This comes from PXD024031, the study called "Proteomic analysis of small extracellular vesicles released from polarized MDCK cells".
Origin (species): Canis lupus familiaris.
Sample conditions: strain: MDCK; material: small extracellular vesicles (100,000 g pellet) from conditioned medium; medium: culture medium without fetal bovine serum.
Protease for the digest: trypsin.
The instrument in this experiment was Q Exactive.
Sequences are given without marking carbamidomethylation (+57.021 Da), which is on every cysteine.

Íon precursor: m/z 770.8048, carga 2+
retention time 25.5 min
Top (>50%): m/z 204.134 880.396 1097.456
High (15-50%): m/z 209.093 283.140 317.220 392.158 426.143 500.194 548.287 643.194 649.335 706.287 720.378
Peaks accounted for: 204.13 y2 +GK | 317.22 y3 +L | 548.29 y5 +CA | 649.34 y6 +T | 720.38 y7 +A | 880.40 y8 +C | 1097.46 y10 +GC | 706.29 y13²⁺ +PGC | 209.09 b2-H2O | 426.14 b4-H2O | 643.19 b6-H2O
ID: EPGCGCCATCALGK - 99%
Modifications: only the fixed ones
Formula: C58H97N19O22S4
Bonds covered: 8 of 13
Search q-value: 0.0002
Residues whose order the peaks leave open: P2-C4, G5-C6, C10-A11, G13-K14